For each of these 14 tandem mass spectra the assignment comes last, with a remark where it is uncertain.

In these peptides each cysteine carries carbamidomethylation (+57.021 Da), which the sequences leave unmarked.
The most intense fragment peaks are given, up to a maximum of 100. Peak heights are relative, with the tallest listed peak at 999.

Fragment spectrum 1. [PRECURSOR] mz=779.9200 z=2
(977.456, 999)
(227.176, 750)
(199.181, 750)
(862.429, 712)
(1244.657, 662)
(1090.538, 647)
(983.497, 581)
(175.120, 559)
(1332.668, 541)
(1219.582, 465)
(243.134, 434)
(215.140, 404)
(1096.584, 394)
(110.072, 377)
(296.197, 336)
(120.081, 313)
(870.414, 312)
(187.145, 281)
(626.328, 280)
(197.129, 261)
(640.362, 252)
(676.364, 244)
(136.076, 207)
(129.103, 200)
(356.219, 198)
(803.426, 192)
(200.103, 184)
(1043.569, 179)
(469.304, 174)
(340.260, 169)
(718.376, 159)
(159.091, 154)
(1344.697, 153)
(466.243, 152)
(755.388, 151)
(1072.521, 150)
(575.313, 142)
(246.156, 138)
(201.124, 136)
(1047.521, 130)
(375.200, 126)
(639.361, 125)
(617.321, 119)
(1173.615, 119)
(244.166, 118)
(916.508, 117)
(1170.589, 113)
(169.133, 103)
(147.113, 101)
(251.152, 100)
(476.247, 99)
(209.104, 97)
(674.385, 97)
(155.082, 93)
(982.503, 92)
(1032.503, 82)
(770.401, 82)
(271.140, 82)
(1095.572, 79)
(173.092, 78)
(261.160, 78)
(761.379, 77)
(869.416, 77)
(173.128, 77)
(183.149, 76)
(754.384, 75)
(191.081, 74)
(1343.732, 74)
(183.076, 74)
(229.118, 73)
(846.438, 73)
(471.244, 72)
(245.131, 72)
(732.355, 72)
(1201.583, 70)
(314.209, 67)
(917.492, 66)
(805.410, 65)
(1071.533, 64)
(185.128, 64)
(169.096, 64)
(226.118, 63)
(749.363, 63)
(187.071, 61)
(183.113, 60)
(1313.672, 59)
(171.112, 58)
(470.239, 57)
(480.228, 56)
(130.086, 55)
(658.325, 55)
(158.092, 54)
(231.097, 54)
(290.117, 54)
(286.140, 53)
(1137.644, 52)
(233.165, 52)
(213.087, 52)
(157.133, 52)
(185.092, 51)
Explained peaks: 175.120 = y1+ +R, 246.156 = y2+ +A, 375.200 = y3+ +E, 476.247 = y4+ +T, 575.313 = y5+ +V, 676.364 = y6+ +T, 805.410 = y7+ +E, 862.429 = y8+ +G, 977.456 = y9+ +D, 1090.538 = y10+ +I, 1219.582 = y11+ +E, 1332.668 = y12+ +L, 227.176 = b2+ +LI, 340.260 = b3+ +L, 469.304 = b4+ +E, 158.092 = y1-NH3+, 480.228 = y9-H2O++, 1072.521 = y10-H2O+, 1201.583 = y11-H2O+, 658.325 = y12-NH3++, 199.181 = a2+, 286.140 = int(IDG), 356.219 = int(ILE), 471.244 = int(LEID)
Best hit: LILEIDGETVTEAR [secure]
Molecular formula: C67H115N17O25; Organism: Streptomyces rimosus; Order not fixed by the main ion series: none

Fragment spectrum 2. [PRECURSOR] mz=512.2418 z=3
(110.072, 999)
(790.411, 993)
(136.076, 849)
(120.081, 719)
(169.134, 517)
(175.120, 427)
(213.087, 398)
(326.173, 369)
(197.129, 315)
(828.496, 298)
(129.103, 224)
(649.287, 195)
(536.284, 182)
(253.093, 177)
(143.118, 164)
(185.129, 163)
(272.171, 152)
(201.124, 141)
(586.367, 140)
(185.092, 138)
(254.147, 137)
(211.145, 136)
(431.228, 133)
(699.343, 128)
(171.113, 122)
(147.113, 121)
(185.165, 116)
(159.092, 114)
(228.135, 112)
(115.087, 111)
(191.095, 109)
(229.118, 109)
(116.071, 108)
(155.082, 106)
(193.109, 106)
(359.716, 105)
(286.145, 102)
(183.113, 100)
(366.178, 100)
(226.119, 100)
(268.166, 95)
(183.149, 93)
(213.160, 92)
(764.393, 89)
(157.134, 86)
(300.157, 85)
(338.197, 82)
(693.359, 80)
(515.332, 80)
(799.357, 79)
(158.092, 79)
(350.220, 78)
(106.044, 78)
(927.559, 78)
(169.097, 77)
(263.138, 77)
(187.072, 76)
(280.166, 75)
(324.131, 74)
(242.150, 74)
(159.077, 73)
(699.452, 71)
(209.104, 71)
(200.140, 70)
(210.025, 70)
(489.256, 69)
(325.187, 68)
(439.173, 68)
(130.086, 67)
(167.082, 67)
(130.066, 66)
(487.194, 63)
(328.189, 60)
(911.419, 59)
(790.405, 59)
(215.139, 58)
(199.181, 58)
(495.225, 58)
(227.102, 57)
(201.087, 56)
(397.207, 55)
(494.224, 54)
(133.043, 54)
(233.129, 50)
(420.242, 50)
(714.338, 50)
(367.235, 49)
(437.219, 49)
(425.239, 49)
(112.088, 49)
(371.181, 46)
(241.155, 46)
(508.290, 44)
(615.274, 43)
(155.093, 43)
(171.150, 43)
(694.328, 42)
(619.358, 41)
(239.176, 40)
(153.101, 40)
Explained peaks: 175.120 = y1+ +R, 489.256 = y3+ +WQ, 649.287 = y4+ +C, 197.129 = b2+ +VP, 158.092 = y1-NH3+, 169.134 = a2+, 112.088 = immonium R-NH3, 120.081 = immonium F, 133.043 = immonium C(cam), 159.092 = immonium W
Best hit: VPLADADGFCWQR [probable]
Molecular formula: C68H99N19O20S; Organism: Streptomyces rimosus; Order not fixed by the main ion series: V1-P2, L3-F9, W11-Q12

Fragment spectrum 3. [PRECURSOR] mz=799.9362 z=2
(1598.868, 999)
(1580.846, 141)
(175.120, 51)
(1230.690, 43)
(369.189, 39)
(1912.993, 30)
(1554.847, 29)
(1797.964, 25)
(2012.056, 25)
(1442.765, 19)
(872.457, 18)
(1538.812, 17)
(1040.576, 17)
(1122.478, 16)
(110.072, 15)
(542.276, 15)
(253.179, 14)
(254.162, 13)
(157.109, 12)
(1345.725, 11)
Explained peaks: 175.120 = y1+ +R, 1230.690 = y11+, 1345.725 = y12+ +D, 1442.765 = y13+ +P, 254.162 = b2+ +RP, 369.189 = b3+ +D, 1040.576 = b10+, 157.109 = y1-H2O+, 542.276 = y4-NH3+, 1598.868 = prec+
Best hit: RPDTTAVVTVPWTR [probable]
Molecular formula: C71H115N21O21; Organism: Streptomyces rimosus; Order not fixed by the main ion series: T4-V10, P11-T13

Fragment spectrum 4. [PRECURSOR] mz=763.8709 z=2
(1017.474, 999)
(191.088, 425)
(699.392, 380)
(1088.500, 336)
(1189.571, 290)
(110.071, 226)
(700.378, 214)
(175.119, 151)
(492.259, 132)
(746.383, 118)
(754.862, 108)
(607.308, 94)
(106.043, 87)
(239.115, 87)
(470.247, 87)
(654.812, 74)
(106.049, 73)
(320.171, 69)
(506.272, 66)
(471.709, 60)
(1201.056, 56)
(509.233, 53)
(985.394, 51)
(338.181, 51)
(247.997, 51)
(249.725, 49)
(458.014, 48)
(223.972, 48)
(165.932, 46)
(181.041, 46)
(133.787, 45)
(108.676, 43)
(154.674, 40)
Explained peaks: 175.119 = y1+ +R, 470.247 = y4+ +HAS, 1017.474 = y9+, 509.233 = y9++, 1088.500 = y10+ +A, 1189.571 = y11+ +T, 338.181 = b3+ +ISH, 654.812 = y12-H2O++, 320.171 = b3-H2O+, 492.259 = b5-H2O+, 754.862 = prec-H2O++, 239.115 = int(HT), 110.071 = immonium H
Best hit: ISHTAPYGTEHASR [probable]
Molecular formula: C65H99N21O22; Organism: Streptomyces rimosus; Order not fixed by the main ion series: I1-H3, P6-E10, H11-S13

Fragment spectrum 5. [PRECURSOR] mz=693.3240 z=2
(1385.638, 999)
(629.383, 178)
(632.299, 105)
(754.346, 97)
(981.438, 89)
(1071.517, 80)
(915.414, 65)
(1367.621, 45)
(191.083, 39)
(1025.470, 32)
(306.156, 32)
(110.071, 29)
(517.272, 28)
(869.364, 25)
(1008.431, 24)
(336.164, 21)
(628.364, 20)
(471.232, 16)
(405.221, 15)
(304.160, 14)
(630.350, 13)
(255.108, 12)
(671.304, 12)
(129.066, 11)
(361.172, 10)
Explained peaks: 361.172 = y4+, 517.272 = y5+ +R, 632.299 = y6+ +D, 915.414 = y9+ +PAD, 1071.517 = y10+ +R, 129.066 = b2+ +GA, 471.232 = b5+ +ADR, 754.346 = b8+ +PAD, 1025.470 = b10+ +DR, 1385.638 = prec+
Best hit: GAADRPADDRPTSG [probable]
Molecular formula: C54H88N20O23; Organism: Streptomyces rimosus; Order not fixed by the main ion series: G1-A2, A3-D4, P6-D8, P11-G14

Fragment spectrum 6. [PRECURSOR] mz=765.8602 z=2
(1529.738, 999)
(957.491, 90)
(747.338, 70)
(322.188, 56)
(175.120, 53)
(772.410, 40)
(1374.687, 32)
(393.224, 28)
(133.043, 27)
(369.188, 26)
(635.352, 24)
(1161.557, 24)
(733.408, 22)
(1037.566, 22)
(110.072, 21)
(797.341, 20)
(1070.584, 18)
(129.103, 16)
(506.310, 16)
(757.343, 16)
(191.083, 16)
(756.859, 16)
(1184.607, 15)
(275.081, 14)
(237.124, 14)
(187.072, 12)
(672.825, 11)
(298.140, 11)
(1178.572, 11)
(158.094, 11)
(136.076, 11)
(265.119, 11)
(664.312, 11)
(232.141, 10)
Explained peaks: 175.120 = y1+ +R, 322.188 = y2+ +F, 393.224 = y3+ +A, 506.310 = y4+ +I, 635.352 = y5+ +E, 772.410 = y6+ +H, 957.491 = y8+ +GQ, 1070.584 = y9+ +L, 1184.607 = y10+ +N, 672.825 = y11++ +C, 187.072 = b2+ +GE, 158.094 = y1-NH3+, 664.312 = y11-NH3++, 756.859 = prec-H2O++, 757.343 = prec-NH3++, 110.072 = immonium H, 133.043 = immonium C(cam)
Best hit: GECNLGQHEIAFR [secure]
Molecular formula: C64H99N21O21S; Organism: Streptomyces rimosus; Order not fixed by the main ion series: G1-E2, G6-Q7

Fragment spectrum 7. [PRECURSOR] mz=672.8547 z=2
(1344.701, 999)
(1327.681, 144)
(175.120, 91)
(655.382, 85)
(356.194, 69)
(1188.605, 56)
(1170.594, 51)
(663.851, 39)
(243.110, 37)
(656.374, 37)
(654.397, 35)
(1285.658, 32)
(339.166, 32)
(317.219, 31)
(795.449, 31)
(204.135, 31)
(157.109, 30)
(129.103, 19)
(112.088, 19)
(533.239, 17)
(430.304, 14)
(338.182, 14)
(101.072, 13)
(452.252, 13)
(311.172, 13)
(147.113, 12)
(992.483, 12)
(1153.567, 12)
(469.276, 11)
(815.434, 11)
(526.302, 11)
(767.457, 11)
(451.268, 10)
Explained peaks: 175.120 = y1+ +R, 992.483 = y9+, 1188.605 = y11+ +PV, 795.449 = b8+, 1170.594 = b11+ +PYD, 157.109 = y1-H2O+, 533.239 = y4-NH3+, 1153.567 = b11-NH3+, 767.457 = a8+, 663.851 = prec-H2O++, 1344.701 = prec+, 101.072 = immonium Q, 112.088 = immonium R-NH3
Best hit: RPVGAVSQPYDR [probable]
Molecular formula: C58H93N19O18; Organism: Streptomyces rimosus; Order not fixed by the main ion series: P2-V3, G4-Q8, P9-D11

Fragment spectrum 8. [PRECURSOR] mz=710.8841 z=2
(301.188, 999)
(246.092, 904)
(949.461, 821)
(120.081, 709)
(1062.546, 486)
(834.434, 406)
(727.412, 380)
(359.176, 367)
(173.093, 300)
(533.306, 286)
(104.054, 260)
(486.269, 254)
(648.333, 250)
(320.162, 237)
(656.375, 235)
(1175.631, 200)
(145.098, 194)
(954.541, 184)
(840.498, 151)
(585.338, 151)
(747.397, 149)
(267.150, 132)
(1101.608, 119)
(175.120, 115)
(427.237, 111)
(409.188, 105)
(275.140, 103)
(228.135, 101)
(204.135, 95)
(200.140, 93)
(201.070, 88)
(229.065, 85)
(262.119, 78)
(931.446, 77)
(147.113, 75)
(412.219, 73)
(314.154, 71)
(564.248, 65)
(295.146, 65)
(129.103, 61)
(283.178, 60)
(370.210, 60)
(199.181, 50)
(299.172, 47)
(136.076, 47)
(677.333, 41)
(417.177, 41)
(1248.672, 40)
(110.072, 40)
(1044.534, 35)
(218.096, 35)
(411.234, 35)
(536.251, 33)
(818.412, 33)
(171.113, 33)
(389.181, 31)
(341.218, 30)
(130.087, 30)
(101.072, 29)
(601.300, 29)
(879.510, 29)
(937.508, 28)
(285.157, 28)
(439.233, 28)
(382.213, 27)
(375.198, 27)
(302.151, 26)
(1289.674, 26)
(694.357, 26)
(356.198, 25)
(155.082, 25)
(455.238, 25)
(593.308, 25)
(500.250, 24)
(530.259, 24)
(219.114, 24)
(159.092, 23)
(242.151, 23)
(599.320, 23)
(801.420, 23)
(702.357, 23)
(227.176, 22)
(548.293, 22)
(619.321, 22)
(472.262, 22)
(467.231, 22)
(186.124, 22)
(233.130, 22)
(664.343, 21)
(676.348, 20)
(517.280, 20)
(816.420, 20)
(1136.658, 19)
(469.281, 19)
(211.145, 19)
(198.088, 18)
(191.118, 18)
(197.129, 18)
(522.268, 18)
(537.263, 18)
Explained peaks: 147.113 = y1+ +K, 204.135 = y2+ +G, 301.188 = y3+ +P, 486.269 = y5+ +GQ, 585.338 = y6+ +V, 656.375 = y7+ +A, 727.412 = y8+ +A, 840.498 = y9+ +L, 954.541 = y10+ +N, 1101.608 = y11+ +F, 1248.672 = y12+ +F, 173.093 = b2+ +TA, 320.162 = b3+ +F, 467.231 = b4+ +F, 694.357 = b6+ +NL, 129.103 = y1-H2O+, 130.087 = y1-NH3+, 186.124 = y2-H2O+, 283.178 = y3-H2O+, 411.234 = y4-H2O+, 412.219 = y4-NH3+, 937.508 = y10-NH3+, 155.082 = b2-H2O+, 302.151 = b3-H2O+, 564.248 = b5-NH3+, 676.348 = b6-H2O+, 677.333 = b6-NH3+, 145.098 = a2+, 439.233 = a4+, 171.113 = int(AV), 191.118 = int(AF-CO), 200.140 = int(NL-CO), 219.114 = int(AF), 228.135 = int(NL), 242.151 = int(AAV), 262.119 = int(FN), 267.150 = int(FF-CO), 285.157 = int(VGQ), 295.146 = int(FF), 299.172 = int(NLA), 370.210 = int(NLAA), 382.213 = int(VGQP), 409.188 = int(FFN), 101.072 = immonium Q, 120.081 = immonium F
Best hit: TAFFNLAAVGQPGK [secure]
Molecular formula: C66H101N17O18; Organism: Streptomyces rimosus; Order not fixed by the main ion series: T1-A2, G10-Q11

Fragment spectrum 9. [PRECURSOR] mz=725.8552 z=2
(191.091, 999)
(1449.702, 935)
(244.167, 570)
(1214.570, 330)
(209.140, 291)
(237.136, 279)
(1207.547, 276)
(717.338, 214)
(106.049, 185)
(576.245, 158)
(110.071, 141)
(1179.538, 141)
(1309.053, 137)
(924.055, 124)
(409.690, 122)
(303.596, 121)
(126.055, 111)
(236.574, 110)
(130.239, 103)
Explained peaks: 244.167 = y2+ +PK, 1214.570 = y11+, 237.136 = b2+ +HV, 1207.547 = b11+, 209.140 = a2+, 717.338 = prec-NH3++, 110.071 = immonium H
Best hit: HVAENRDQDAAPK [uncertain]

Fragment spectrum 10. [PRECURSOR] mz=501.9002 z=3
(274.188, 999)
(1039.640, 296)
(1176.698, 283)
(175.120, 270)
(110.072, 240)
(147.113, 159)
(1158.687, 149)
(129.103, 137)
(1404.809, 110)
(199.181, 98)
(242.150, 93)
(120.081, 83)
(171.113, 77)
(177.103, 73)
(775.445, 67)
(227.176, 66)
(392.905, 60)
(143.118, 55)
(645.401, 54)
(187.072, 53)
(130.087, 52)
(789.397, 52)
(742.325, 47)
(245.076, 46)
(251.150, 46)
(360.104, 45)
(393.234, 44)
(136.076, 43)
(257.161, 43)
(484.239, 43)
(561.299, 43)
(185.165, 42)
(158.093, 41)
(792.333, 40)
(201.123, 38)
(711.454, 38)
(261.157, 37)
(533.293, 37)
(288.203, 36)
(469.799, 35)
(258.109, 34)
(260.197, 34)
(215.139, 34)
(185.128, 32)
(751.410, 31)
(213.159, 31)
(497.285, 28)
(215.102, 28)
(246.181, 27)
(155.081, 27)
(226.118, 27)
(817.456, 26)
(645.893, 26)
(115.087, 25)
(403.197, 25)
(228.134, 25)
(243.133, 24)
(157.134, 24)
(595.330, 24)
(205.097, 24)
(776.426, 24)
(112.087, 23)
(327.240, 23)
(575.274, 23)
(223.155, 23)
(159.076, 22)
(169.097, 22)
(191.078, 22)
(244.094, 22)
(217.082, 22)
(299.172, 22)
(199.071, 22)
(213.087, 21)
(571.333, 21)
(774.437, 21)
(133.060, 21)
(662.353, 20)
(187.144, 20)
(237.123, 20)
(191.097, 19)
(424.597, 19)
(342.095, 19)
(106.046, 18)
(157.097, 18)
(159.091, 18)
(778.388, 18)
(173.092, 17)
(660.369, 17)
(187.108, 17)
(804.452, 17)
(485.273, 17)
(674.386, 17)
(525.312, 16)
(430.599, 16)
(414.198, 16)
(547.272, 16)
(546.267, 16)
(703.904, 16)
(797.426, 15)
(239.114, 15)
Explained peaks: 175.120 = y1+ +R, 274.188 = y2+ +V, 575.274 = y5+ +EGD, 792.333 = y7+ +GC, 244.094 = b2+ +DQ, 414.198 = b4+ +GL, 158.093 = y1-NH3+, 257.161 = y2-NH3+, 228.134 = int(VAG), 299.172 = int(QGL), 112.087 = immonium R-NH3
Best hit: DQGLQVAGCEGDVR [probable]
Molecular formula: C59H98N20O24S; Organism: Streptomyces rimosus; Order not fixed by the main ion series: D1-Q2, G3-L4, Q5-A7, G8-C9, E10-D12

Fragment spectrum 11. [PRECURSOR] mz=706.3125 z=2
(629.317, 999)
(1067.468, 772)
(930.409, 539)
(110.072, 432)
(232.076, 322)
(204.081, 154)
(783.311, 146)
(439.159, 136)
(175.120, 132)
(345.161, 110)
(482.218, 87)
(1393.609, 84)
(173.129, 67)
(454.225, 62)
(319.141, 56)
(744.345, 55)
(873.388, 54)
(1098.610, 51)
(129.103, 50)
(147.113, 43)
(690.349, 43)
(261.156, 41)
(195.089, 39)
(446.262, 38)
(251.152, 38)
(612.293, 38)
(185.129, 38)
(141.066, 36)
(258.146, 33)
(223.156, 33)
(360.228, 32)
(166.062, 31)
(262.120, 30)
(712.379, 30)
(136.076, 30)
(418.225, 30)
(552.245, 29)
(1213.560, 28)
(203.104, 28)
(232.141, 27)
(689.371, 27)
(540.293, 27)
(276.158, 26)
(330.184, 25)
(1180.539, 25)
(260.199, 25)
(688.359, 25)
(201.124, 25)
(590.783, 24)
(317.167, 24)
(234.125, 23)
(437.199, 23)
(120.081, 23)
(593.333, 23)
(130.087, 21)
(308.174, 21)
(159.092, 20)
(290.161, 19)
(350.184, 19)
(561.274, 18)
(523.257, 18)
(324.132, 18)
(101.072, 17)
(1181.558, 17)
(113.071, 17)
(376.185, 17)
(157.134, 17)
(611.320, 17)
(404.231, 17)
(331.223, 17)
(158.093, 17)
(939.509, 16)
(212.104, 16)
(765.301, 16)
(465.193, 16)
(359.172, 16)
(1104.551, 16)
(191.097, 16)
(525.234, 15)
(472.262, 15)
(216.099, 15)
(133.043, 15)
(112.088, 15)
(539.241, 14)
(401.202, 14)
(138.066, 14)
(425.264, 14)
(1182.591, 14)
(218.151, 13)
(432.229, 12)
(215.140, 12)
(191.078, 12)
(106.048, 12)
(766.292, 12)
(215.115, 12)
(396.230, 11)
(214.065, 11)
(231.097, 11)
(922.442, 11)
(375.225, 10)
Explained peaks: 175.120 = y1+ +R, 232.141 = y2+ +G, 418.225 = y3+ +W, 629.317 = y5+ +PN, 744.345 = y6+ +D, 873.388 = y7+ +E, 437.199 = y7++, 930.409 = y8+ +G, 1067.468 = y9+ +H, 590.783 = y10++ +I, 232.076 = b2+ +CA, 345.161 = b3+ +I, 482.218 = b4+ +H, 539.241 = b5+ +G, 783.311 = b7+ +ED, 158.093 = y1-NH3+, 215.115 = y2-NH3+, 612.293 = y5-NH3+, 525.234 = y9-H2O++, 214.065 = b2-H2O+, 765.301 = b7-H2O+, 133.043 = a1+, 204.081 = a2+, 317.167 = a3+, 454.225 = a4+, 157.134 = int(AI-CO), 185.129 = int(AI), 195.089 = int(HG), 212.104 = int(PN), 223.156 = int(IH-CO), 251.152 = int(IH), 308.174 = int(IHG), 324.132 = int(HGE), 439.159 = int(HGED), 110.072 = immonium H, 112.088 = immonium R-NH3, 159.092 = immonium W
Best hit: CAIHGEDPNWGR [secure]
Molecular formula: C59H86N20O19S; Organism: Streptomyces rimosus; Order not fixed by the main ion series: C1-A2, P8-N9

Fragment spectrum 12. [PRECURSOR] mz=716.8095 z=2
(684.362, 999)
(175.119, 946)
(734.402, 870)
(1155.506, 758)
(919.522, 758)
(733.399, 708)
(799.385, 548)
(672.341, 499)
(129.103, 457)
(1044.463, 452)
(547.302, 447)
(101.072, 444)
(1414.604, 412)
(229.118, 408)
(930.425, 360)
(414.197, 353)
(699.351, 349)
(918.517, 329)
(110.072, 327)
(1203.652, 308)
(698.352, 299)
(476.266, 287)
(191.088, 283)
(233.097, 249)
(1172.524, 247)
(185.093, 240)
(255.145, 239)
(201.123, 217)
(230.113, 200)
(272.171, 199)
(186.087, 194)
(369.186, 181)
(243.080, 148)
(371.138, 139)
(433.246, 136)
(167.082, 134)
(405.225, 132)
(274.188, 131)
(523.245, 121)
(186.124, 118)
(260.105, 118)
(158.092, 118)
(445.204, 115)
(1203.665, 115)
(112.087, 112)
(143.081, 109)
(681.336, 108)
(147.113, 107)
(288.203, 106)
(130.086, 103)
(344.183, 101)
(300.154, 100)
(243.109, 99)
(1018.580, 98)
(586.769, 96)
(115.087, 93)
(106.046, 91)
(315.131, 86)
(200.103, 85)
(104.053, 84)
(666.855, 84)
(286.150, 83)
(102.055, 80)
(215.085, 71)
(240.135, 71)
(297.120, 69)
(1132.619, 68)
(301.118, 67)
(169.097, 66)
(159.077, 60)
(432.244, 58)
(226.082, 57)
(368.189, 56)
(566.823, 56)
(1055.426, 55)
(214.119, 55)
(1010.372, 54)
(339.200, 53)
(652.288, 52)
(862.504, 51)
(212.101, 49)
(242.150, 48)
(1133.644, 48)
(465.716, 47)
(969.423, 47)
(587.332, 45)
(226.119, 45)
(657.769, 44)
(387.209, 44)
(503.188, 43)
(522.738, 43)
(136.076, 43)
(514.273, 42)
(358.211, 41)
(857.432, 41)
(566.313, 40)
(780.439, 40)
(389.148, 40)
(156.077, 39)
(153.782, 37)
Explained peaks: 175.119 = y1+ +R, 274.188 = y2+ +V, 405.225 = y3+ +M, 476.266 = y4+ +A, 547.302 = y5+ +A, 684.362 = y6+ +H, 799.385 = y7+ +D, 930.425 = y8+ +M, 465.716 = y8++, 1044.463 = y9+ +N, 522.738 = y9++, 1172.524 = y10+ +Q, 586.769 = y10++, 652.288 = y11++ +M, 389.148 = b3+ +EMQ, 503.188 = b4+ +N, 158.092 = y1-NH3+, 1155.506 = y10-NH3+, 243.080 = b2-H2O+, 371.138 = b3-H2O+, 1010.372 = b9-H2O+, 102.055 = a1+, 233.097 = a2+, 101.072 = immonium Q, 104.053 = immonium M, 110.072 = immonium H, 112.087 = immonium R-NH3
Best hit: EMQNMDHAAMVR [secure]
Molecular formula: C56H93N19O19S3; Organism: Streptomyces rimosus; Order not fixed by the main ion series: none

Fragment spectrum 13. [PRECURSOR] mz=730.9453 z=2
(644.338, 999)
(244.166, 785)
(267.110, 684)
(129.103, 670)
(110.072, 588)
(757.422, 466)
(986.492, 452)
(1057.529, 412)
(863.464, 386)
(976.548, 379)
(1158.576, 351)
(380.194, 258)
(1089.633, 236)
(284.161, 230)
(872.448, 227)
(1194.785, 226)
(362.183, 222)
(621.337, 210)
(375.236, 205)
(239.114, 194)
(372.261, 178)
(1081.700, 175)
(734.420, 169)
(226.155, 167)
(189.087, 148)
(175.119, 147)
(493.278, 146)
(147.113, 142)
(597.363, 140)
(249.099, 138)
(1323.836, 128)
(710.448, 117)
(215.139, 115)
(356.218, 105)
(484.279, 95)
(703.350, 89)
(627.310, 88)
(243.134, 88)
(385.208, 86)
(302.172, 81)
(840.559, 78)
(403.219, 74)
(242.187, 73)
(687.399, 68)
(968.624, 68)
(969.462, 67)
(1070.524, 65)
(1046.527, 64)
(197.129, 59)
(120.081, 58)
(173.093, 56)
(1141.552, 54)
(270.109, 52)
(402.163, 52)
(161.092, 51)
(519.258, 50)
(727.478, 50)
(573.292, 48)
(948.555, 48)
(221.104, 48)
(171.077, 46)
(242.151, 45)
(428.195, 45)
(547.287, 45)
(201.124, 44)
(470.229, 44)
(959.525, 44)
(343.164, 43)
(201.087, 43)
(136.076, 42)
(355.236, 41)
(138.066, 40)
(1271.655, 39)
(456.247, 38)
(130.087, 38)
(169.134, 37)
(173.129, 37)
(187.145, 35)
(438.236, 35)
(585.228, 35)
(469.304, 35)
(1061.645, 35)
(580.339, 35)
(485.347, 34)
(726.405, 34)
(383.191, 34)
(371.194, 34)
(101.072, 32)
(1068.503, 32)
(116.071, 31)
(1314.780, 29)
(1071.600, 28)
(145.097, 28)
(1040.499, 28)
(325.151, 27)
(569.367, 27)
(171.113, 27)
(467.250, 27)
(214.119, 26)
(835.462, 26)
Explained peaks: 147.113 = y1+ +K, 244.166 = y2+ +P, 372.261 = y3+ +K, 485.347 = y4+ +L, 727.478 = y6+ +EL, 840.559 = y7+ +L, 968.624 = y8+ +Q, 1081.700 = y9+ +L, 1194.785 = y10+ +I, 1323.836 = y11+ +E, 267.110 = b2+ +HE, 380.194 = b3+ +I, 493.278 = b4+ +L, 621.337 = b5+ +Q, 734.420 = b6+ +L, 863.464 = b7+ +E, 976.548 = b8+ +L, 1089.633 = b9+ +L, 1314.780 = b11+ +KP, 129.103 = y1-H2O+, 130.087 = y1-NH3+, 226.155 = y2-H2O+, 355.236 = y3-NH3+, 710.448 = y6-NH3+, 249.099 = b2-H2O+, 362.183 = b3-H2O+, 959.525 = b8-NH3+, 239.114 = a2+, 948.555 = a8+, 1061.645 = a9+, 215.139 = int(EI-CO), 242.151 = int(LQ), 242.187 = int(LK), 243.134 = int(EI), 356.218 = int(EIL), 371.194 = int(QLE), 469.304 = int(LELL), 484.279 = int(EILQ), 101.072 = immonium Q, 110.072 = immonium H
Best hit: HEILQLELLKPK [secure]
Molecular formula: C68H117N17O18; Organism: Streptomyces rimosus; Order not fixed by the main ion series: none

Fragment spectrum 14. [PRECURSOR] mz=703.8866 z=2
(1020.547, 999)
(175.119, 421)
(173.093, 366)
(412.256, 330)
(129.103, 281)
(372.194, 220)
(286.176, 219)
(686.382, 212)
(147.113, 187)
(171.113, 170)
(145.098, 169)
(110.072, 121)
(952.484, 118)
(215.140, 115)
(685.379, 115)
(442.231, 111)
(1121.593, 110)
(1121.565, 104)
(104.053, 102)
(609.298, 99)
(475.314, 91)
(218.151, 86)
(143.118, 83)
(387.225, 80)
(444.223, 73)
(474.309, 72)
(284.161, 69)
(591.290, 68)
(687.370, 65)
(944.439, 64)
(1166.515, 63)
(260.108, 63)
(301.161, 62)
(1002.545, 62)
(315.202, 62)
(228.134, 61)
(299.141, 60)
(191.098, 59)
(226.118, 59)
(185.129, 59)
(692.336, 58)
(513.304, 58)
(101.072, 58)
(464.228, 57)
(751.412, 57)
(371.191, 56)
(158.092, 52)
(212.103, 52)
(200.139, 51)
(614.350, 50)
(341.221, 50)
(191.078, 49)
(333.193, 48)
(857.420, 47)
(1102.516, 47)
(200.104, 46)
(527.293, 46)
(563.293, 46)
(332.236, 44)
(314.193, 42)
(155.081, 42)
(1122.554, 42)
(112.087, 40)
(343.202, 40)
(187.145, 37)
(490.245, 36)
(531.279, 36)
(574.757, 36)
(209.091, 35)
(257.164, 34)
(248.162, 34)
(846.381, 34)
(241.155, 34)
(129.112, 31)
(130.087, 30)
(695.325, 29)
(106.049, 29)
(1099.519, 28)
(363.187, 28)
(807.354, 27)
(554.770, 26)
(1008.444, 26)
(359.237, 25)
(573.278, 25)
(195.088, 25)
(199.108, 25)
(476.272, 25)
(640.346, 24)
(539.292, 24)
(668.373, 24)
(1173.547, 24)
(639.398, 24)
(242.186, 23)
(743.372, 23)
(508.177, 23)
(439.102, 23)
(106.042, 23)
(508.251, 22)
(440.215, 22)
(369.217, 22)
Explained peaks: 147.113 = y1+ +K, 218.151 = y2+ +A, 315.202 = y3+ +P, 412.256 = y4+ +P, 513.304 = y5+ +T, 614.350 = y6+ +T, 751.412 = y7+ +H, 1020.547 = y10+ +PAT, 1121.593 = y11+ +T, 173.093 = b2+ +TA, 286.176 = b3+ +L, 387.225 = b4+ +T, 129.103 = y1-H2O+, 130.087 = y1-NH3+, 200.139 = y2-H2O+, 1002.545 = y10-H2O+, 155.081 = b2-H2O+, 369.217 = b4-H2O+, 145.098 = a2+, 371.191 = int(TPAT), 508.251 = int(PATHT), 609.298 = int(PATHTT), 110.072 = immonium H
Best hit: TALTPATHTTPPAK [secure]
Molecular formula: C62H103N17O20; Organism: Streptomyces rimosus; Order not fixed by the main ion series: T1-A2, P5-T7

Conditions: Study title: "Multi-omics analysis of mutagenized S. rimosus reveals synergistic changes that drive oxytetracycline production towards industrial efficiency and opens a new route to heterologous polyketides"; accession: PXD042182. The sample derives from Streptomyces rimosus subsp. rimosus. Proteins were digested with trypsin. Instrument of acquisition: Q Exactive HF. These are deconvoluted peaks, so an ion of higher charge, the precursor included, can appear at its 1+ m/z.